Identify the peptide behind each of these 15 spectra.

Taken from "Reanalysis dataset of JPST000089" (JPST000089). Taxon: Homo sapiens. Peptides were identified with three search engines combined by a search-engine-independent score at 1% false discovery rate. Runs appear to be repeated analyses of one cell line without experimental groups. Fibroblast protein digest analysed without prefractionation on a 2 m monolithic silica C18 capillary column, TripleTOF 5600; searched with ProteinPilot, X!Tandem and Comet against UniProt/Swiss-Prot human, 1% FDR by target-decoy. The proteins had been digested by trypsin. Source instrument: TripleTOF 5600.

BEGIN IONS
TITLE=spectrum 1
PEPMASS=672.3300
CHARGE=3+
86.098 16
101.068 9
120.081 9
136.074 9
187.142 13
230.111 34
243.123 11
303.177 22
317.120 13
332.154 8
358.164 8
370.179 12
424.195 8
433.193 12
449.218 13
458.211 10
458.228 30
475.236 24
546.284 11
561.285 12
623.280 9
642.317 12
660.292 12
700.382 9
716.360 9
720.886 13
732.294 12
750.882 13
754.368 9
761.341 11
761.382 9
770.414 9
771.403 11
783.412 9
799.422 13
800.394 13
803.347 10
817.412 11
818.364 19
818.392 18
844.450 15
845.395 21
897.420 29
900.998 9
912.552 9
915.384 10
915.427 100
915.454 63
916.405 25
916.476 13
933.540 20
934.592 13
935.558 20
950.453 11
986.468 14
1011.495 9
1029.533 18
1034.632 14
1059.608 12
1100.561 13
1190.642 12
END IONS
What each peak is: 303.177: y3 +GAR; 660.292: y7; 761.341: y8 +T; 818.364: y9 +G; 915.427: y10 +P; 458.211: y10++; 986.468: y11 +A; 800.394: y17++; 732.294: b8; 845.395: b9 +L; 916.405: b10 +A; 1100.561: b12 +LA; 897.420: y10-H2O; 449.218: y10-H2O++; 1011.495: b11-H2O; 86.098: immonium L/I
Putative peptide: GSGDVC(cam)GVLALAPGTNAGDGAR - 0.90
Stretches of unproven order: G1-V5, C6-V8, N16-D19, G20-R22

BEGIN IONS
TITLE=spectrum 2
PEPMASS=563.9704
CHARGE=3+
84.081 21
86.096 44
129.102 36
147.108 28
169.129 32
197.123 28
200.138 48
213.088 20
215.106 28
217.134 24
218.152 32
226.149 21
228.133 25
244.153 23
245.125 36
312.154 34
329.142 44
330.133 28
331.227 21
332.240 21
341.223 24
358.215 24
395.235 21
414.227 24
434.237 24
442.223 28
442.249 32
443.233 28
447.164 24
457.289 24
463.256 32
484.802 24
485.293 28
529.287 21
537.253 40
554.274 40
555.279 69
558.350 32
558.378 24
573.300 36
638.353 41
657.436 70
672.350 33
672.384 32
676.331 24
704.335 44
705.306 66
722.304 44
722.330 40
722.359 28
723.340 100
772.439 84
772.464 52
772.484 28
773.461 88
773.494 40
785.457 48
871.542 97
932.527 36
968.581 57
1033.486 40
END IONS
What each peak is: 218.152: y2 +AK; 657.436: y6; 772.464: y7 +D; 871.542: y8 +V; 968.581: y9 +P; 484.802: y9++; 537.253: b4; 722.330: b6 +QG; 1033.486: b9 +PVD; 704.335: b6-H2O; 705.306: b6-NH3; 341.223: internal NIL; 638.353: internal PVDVNI; 84.081: immonium K-NH3; 86.096: immonium L/I
Putative peptide: KFTC(cam)QGPVDVNILAK - 0.90
Stretches of unproven order: K1-C4, Q5-G6, V10-L13, A14-K15

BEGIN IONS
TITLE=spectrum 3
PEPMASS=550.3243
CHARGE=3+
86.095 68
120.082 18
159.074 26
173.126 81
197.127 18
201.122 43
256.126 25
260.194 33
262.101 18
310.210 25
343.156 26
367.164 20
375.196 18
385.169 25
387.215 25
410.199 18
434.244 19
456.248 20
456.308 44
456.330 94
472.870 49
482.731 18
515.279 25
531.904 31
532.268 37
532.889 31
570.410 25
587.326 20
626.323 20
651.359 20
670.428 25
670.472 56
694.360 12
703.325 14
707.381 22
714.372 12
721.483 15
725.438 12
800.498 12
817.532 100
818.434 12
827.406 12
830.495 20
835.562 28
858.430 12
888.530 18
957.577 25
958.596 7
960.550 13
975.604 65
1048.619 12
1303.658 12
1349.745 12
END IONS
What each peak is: 260.194: y2 +IK; 456.308: y4 +PV; 817.532: y7 +FTL; 975.604: y9 +SA; 1349.745: y13; 201.122: b2 +SI; 387.215: b4 +VS; 800.498: y7-NH3; 957.577: y9-H2O; 456.248: b5-H2O; 173.126: a2; 262.101: internal SSS; 310.210: internal LPV; 86.095: immonium L/I; 120.082: immonium F
Putative peptide: SIVSSSISAFTLPVIK - 0.90
Stretches of unproven order: S1-I2, S5-I7, S8-A9, F10-L12, P13-V14, I15-K16

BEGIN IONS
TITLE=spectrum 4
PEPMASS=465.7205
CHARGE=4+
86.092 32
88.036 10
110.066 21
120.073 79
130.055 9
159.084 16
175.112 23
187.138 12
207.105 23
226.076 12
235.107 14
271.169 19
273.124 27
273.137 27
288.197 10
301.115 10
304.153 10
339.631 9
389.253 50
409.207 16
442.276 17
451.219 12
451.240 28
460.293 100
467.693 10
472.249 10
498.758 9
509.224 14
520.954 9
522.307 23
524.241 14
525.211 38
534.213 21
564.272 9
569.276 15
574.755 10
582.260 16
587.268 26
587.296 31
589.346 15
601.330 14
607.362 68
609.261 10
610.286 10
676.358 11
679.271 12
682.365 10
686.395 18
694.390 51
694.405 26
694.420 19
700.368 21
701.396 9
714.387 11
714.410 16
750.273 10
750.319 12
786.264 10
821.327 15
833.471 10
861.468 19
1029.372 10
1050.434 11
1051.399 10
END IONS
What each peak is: 389.253: y3 +TIR; 460.293: y4 +A; 607.362: y5 +F; 694.390: y6 +S; 534.213: b9++; 442.276: y4-H2O; 589.346: y5-H2O; 339.631: b5-H2O++; 750.273: b6-NH3; 821.327: b7-NH3; 467.693: b8-H2O++; 525.211: b9-H2O++; 301.115: internal AND
Putative peptide: QDWEHAANDVSFATIR - 0.90
Stretches of unproven order: Q1-D9, T14-R16

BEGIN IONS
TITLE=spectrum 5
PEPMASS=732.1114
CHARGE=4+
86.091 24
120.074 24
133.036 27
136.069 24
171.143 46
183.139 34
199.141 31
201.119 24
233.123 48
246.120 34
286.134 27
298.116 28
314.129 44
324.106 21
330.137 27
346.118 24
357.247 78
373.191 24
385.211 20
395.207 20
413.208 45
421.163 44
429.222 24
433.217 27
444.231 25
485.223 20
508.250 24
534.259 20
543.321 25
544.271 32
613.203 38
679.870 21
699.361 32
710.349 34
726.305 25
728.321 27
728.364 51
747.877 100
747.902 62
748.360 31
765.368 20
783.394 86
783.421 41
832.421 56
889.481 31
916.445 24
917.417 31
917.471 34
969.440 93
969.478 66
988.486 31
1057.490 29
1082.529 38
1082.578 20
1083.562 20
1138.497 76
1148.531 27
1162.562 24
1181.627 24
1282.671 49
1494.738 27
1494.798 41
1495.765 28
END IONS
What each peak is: 357.247: y3 +PIK; 543.321: y5 +GE; 969.440: y8 +HC(cam)E; 485.223: y8++; 1082.529: y9 +I; 1282.671: y11 +TV; 1494.738: y13 +PD; 747.877: y13++; 783.394: y14++ +A; 969.478: y17++ +C(cam)IV; 199.141: b2 +VV; 544.271: b5 +ETD; 710.349: b7-H2O; 373.191: internal C(cam)IV; 413.208: internal PDTV; 444.231: internal C(cam)IVA
Putative peptide: VVETDPSPYC(cam)IVAPDTVIHC(cam)EGEPIK - 0.90
Stretches of unproven order: E3-D5, P6-Y9, C10-V12, P14-D15, T16-V17, H19-E21, G22-E23, P24-K26

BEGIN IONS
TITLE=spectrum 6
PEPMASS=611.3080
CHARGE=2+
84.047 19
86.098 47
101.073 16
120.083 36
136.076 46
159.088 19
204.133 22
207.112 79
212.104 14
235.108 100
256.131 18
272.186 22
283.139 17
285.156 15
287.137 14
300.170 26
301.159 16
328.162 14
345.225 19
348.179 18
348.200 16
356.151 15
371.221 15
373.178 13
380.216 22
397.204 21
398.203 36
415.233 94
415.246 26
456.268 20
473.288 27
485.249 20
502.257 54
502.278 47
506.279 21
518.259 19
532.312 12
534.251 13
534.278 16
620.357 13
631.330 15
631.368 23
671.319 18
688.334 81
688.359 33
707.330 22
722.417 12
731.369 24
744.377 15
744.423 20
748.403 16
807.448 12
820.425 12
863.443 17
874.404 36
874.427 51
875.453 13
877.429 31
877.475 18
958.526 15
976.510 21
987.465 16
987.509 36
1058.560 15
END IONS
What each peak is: 204.133: y2 +GK; 415.233: y4 +PN; 502.257: y5 +S; 688.334: y6 +W; 874.427: y7 +W; 987.509: y8 +L; 1058.560: y9 +A; 235.108: b2 +YA; 534.278: b4 +LW; 300.170: y3-H2O; 398.203: y4-NH3; 671.319: y6-NH3; 485.249: y8-H2O++; 207.112: a2; 506.279: a4; 212.104: internal PN; 86.098: immonium L/I; 136.076: immonium Y
Putative peptide: YALWWSPNGK - 0.99
Stretches of unproven order: P7-N8, G9-K10

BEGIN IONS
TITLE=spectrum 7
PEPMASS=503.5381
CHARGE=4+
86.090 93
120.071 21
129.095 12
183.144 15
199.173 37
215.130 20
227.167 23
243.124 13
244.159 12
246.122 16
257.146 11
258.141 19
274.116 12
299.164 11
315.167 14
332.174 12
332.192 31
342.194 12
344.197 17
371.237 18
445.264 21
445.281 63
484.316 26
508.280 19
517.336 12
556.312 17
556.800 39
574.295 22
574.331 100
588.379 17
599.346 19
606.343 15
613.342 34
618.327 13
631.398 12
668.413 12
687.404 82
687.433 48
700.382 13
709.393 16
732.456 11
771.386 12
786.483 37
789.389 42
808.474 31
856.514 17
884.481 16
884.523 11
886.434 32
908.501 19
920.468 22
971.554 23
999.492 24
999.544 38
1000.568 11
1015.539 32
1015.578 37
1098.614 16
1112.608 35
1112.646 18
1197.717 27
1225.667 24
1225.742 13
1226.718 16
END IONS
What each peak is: 332.192: y3 +GQK; 445.281: y4 +L; 574.331: y5 +E; 687.404: y6 +I; 786.483: y7 +V; 556.312: y10++ +DPL; 1015.539: b9; 508.280: b9++; 1112.608: b10 +P; 556.800: b10++; 1225.667: b11 +L; 613.342: b11++; 258.141: y2-NH3; 315.167: y3-NH3; 884.481: y16-NH3++; 371.237: internal LTR
Putative peptide: IIDTSLTRDPLVIELGQK - 0.90
Stretches of unproven order: I1-R8, G16-K18

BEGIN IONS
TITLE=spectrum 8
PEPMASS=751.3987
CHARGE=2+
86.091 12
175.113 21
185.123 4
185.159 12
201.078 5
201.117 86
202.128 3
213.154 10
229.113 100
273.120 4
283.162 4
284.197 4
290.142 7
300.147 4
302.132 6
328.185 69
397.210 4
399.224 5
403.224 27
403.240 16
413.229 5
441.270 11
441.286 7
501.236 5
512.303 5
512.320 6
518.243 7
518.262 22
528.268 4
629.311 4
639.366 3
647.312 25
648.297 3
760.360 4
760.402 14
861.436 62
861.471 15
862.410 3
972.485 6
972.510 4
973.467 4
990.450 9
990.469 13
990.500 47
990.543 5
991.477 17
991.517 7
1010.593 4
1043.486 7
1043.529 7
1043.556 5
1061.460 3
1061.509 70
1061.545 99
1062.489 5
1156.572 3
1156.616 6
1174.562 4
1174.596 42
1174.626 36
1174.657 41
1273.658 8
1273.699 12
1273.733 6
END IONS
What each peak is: 290.142: y2 +DR; 403.224: y3 +L; 518.262: y4 +D; 647.312: y5 +E; 861.436: y7 +TL; 990.469: y8 +E; 1061.509: y9 +A; 1174.596: y10 +I; 1273.658: y11 +V; 328.185: b3 +DIV; 441.270: b4 +I; 512.303: b5 +A; 273.120: y2-NH3; 501.236: y4-NH3; 1043.486: y9-H2O; 1156.572: y10-H2O; 284.197: internal VIA; 302.132: internal AET
Putative peptide: DIVIAETLEDLDR - 0.99
Stretches of unproven order: D1-I2, T7-L8, D12-R13

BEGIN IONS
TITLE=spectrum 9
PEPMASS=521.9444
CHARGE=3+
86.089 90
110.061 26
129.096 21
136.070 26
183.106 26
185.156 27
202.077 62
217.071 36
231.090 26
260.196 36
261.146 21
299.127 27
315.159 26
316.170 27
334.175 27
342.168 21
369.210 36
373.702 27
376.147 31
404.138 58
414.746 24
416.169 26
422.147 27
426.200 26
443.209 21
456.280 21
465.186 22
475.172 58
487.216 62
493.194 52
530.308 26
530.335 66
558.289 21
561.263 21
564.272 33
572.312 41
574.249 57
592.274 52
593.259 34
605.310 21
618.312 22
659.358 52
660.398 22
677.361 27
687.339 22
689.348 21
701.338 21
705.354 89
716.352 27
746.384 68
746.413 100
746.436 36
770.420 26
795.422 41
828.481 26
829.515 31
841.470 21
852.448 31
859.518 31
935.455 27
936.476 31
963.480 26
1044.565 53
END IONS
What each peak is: 260.196: y2 +IK; 530.335: y5 +AQA; 746.413: y7 +SE; 373.702: y7++; 493.194: b4; 592.274: b5 +V; 705.354: b6 +L; 841.470: y8-H2O; 404.138: b3-H2O; 574.249: b5-H2O; 687.339: b6-H2O; 564.272: a5
Putative peptide: EEYAVLISEAQAIK - 0.90
Stretches of unproven order: E1-A4, S8-E9, A10-A12, I13-K14

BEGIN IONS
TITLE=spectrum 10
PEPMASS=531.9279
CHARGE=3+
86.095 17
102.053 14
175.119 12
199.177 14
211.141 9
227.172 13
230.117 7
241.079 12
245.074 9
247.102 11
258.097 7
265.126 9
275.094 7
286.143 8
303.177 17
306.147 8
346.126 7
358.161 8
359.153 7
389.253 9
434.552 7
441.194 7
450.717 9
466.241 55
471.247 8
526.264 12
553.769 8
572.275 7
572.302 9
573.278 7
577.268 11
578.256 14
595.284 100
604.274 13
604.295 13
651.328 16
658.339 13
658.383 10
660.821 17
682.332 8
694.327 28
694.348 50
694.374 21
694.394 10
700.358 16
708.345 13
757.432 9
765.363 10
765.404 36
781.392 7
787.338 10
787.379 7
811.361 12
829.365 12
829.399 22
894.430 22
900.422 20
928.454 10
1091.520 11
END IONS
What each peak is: 175.119: y1 +R; 303.177: y2 +Q; 466.241: y3 +Y; 595.284: y4 +E; 694.348: y5 +V; 765.404: y6 +A; 894.430: y7 +E; 227.172: b2 +IL; 471.247: b4 +DE; 572.302: b5 +T; 700.358: b6 +Q; 829.399: b7 +E; 900.422: b8 +A; 577.268: y4-H2O; 578.256: y4-NH3; 553.769: y9-NH3++; 682.332: b6-H2O; 199.177: a2; 526.264: precursor-NH3+++; 346.126: internal DET; 358.161: internal LDE; 86.095: immonium L/I; 102.053: immonium E
Putative peptide: ILDETQEAVEYQR - 0.99
Stretches of unproven order: D3-E4

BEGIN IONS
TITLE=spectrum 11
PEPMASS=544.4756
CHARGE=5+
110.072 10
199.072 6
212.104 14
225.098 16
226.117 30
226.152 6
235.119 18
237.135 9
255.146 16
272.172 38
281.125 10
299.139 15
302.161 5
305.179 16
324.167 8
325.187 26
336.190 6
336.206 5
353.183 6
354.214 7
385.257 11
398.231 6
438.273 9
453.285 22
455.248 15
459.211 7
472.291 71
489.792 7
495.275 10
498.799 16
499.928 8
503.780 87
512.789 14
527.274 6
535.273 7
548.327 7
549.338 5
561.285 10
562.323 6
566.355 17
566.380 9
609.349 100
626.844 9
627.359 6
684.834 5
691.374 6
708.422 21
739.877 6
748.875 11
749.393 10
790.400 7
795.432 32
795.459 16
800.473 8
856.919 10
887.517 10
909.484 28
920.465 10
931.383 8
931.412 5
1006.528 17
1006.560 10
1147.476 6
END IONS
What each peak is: 272.172: y2 +PR; 385.257: y3 +I; 472.291: y4 +S; 609.349: y5 +H; 305.179: y5++; 708.422: y6 +V; 795.459: y7 +S; 398.231: y7++; 909.484: y8 +N; 455.248: y8++; 1006.528: y9 +P; 503.780: y9++; 336.190: y9+++; 561.285: y10++ +D; 226.152: b2 +KP; 354.214: b3 +Q; 453.285: b4 +V; 566.355: b5 +L; 800.473: b7 +PH; 887.517: b8 +S; 512.789: b9++ +H; 562.323: b10++ +V; 626.844: b11++ +E; 691.374: b12++ +E; 748.875: b13++ +D; 856.919: b15++ +TD; 255.146: y2-NH3; 336.206: b3-H2O; 549.338: b5-NH3; 1006.560: b9-H2O; 739.877: b13-H2O++; 790.400: b14-H2O++; 212.104: internal PN; 225.098: internal HS; 226.117: internal PQ; 235.119: internal PH; 237.135: internal HV; 324.167: internal SHV; 325.187: internal PQV; 438.273: internal PQVL; 459.211: internal PHSH; 110.072: immonium H
Putative peptide: KPQVLPHSHVEEDTDPNSVHSIPR - 0.99
Stretches of unproven order: K1-P2, P6-H7, P23-R24

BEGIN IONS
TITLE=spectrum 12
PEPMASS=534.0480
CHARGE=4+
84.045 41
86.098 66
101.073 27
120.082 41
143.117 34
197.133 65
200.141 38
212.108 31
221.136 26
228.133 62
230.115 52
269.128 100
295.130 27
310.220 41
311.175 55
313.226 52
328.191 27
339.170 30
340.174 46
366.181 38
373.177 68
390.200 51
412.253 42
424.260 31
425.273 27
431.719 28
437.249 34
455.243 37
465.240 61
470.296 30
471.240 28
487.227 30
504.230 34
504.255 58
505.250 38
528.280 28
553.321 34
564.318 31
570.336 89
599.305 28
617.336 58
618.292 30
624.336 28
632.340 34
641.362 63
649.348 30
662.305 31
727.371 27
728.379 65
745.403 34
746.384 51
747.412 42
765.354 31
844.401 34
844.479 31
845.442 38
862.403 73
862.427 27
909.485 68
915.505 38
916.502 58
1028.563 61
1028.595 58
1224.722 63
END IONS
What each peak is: 390.200: y3 +QDK; 617.336: y5 +IN; 915.505: y8 +AVQ; 1028.563: y9 +L; 564.318: y10++ +V; 228.133: b3 +LGG; 641.362: b7; 909.485: b10 +PGN; 373.177: y3-NH3; 599.305: y5-H2O; 727.371: y6-H2O; 424.260: b5-H2O; 624.336: b7-NH3; 143.117: a2; 200.141: a3; 269.128: internal PGN; 366.181: internal PGNP; 84.045: immonium Q-NH3; 86.098: immonium L/I
Putative peptide: LGGLTQAPGNPVLAVQINQDK - 0.90
Stretches of unproven order: L1-G3, L4-A7, P8-N10, A14-Q16, I17-N18, Q19-K21

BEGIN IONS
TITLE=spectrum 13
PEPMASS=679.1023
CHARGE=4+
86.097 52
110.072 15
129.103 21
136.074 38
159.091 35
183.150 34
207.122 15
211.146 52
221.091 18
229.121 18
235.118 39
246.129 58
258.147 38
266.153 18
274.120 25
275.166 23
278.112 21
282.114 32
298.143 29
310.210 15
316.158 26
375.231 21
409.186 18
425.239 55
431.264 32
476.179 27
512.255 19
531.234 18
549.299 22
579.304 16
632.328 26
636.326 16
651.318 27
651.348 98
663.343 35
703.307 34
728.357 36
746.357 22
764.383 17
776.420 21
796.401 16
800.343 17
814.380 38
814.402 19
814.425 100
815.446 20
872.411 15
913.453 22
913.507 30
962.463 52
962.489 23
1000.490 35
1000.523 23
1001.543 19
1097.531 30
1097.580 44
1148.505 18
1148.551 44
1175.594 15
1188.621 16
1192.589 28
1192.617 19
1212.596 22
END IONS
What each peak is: 275.166: y2 +QK; 431.264: y4 +GV; 651.348: y6 +GY; 814.402: y7 +Y; 1000.523: y9 +SV; 1097.580: y10 +P; 1212.596: y11 +D; 229.121: b2 +ID; 663.343: b6; 776.420: b7 +L; 1192.589: b11; 129.103: y1-H2O; 258.147: y2-NH3; 298.143: b3-H2O; 636.326: b12-H2O++; 278.112: internal GYG; 425.239: internal PLVD; 86.097: immonium L/I; 110.072: immonium H; 136.074: immonium Y
Putative peptide: IDSIPHLNNSTPLVDPSVYGYGVQK - 0.90
Stretches of unproven order: I1-D2, S3-H6, N8-T11, P12-V14, S17-V18, G20-Y21, G22-V23, Q24-K25

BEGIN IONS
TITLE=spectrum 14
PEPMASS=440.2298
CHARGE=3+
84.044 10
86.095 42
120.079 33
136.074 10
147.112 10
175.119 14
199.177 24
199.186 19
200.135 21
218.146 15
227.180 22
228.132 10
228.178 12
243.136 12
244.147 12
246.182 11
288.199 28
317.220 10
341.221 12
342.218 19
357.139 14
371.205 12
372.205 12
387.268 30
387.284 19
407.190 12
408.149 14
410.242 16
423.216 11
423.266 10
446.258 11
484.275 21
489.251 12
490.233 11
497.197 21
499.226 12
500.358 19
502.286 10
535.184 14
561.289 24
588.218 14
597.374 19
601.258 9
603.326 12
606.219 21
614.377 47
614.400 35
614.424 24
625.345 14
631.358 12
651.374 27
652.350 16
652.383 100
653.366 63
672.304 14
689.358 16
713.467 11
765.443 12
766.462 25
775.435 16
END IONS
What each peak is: 175.119: y1 +R; 288.199: y2 +L; 387.268: y3 +V; 500.358: y4 +L; 614.400: y5 +N; 713.467: y6 +V; 535.184: b5; 606.219: b6 +A; 597.374: y5-NH3; 357.139: b4-H2O; 84.044: immonium E-H2O; 86.095: immonium L/I
Putative peptide: EASSC(cam)AVNLVLR - 0.99
Stretches of unproven order: E1-C5

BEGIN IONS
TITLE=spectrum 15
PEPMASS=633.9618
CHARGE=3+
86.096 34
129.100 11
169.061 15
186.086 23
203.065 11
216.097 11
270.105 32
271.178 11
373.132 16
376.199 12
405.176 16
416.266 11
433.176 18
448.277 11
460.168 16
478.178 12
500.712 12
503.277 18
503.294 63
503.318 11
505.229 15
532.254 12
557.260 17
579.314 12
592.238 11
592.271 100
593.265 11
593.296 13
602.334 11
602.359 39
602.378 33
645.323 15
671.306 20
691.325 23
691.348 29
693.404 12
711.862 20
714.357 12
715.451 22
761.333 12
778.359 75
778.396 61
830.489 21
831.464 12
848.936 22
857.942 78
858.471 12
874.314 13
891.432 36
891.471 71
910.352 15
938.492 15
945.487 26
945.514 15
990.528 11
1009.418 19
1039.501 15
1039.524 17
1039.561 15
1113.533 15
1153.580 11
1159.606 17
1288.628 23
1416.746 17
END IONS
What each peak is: 376.199: y3 +NSR; 505.229: y4 +E; 592.271: y5 +S; 691.348: y6 +V; 778.359: y7 +S; 990.528: y9 +VL; 1153.580: y10 +Y; 203.065: b2 +DS; 478.178: b5 +STS; 910.352: b9; 1009.418: b10 +V; 761.333: y7-NH3; 373.132: b4-H2O; 460.168: b5-H2O; 433.176: internal PGDY; 645.323: internal PGDYVL; 86.096: immonium L/I
Putative peptide: DSSTSPGDYVLSVSENSR - 0.90
Stretches of unproven order: D1-S2, S3-S5, P6-D8, N16-R18